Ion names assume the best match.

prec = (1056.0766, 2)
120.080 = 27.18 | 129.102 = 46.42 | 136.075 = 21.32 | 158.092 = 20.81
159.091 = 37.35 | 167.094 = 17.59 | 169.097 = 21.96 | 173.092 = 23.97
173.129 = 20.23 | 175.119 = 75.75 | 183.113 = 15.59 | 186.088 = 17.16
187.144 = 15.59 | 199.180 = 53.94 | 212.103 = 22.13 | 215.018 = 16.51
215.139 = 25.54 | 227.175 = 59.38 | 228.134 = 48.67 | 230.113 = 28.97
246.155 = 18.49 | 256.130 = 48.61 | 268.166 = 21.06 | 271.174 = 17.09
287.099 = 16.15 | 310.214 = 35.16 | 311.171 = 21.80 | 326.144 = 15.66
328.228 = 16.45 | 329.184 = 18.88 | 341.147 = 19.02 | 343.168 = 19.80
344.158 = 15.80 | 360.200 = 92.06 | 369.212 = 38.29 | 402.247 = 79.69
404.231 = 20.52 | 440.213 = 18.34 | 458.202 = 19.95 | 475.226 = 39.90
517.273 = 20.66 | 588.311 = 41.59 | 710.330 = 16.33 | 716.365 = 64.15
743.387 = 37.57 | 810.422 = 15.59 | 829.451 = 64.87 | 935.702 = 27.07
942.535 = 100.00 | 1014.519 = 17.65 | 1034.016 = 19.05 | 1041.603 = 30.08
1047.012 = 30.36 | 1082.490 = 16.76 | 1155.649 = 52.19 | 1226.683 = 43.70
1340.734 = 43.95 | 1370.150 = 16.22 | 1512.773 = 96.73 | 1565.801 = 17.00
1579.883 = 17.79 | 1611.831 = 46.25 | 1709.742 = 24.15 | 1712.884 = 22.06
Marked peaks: 175.119 = y1, 246.155 = y2, 360.200 = y3, 475.226 = y4, 588.311 = y5, 716.365 = y6, 829.451 = y7, 942.535 = y8, 1041.603 = y9, 1155.649 = y10, 1226.683 = y11, 1340.734 = y12, 1512.773 = y13, 1611.831 = y14, 1712.884 = y15, 227.175 = b2, 158.092 = y1-NH3, 343.168 = y3-NH3, 458.202 = y4-NH3, 310.214 = b3-H2O, 199.180 = a2, 173.092 = internal TA, 186.088 = internal NA, 187.144 = internal LT-CO, 215.139 = internal LT, 287.099 = internal D[Carbamidomethyl]N
Putative peptide: ILTATVD[Carbamidomethyl]NANVLLQIDNAR (confidence 90%)
Molecular formula: C90H155N27O31; Protein: Keratin, type I cytoskeletal 14 (KRT14, P02533); Taxon: Homo sapiens; Precursor neutral mass: 2110.139 Da; Stretches of unproven order: T3-A4

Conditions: Organism(s): Mus musculus. Sample details: material: keratinocytes; genotype: Cre-inducible TurboID-MAP3K1 transgenic. Digested with trypsin. Which instrument and fragmentation? Orbitrap Eclipse and HCD.